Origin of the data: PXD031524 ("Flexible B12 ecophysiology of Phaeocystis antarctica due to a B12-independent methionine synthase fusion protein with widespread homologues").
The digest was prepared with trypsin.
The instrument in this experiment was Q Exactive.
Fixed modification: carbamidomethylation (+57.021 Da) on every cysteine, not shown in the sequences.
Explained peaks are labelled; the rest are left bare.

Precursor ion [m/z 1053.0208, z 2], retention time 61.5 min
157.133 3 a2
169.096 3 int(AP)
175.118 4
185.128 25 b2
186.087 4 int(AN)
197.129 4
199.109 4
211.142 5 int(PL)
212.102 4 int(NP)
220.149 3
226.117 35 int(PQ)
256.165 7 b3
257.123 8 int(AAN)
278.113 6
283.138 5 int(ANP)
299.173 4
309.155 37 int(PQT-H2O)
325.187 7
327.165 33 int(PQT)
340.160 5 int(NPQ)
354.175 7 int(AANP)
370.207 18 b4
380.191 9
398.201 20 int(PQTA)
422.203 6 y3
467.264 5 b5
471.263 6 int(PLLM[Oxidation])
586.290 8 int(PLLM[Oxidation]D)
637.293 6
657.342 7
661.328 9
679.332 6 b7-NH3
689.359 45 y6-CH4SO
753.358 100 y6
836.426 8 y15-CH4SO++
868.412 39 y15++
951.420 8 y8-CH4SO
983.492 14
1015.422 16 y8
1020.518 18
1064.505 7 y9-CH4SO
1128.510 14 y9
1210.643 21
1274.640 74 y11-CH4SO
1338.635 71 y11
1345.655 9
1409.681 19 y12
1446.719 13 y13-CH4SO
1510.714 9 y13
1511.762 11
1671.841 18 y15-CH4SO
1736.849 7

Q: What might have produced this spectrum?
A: IAANPQTAPLLM[Oxidation]DPSFM[Oxidation]QK [firm, 99%]

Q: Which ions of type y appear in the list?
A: y3, y6, y8, y9, y11, y12, y13 and y15.

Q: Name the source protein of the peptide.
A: STI1 domain-containing protein (PANT1444_LOCUS3404, A0A7S0E4X2), residues 140 to 158.

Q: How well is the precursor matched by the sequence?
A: The calculated m/z comes out at 1053.0239, for an error of -3.0 ppm.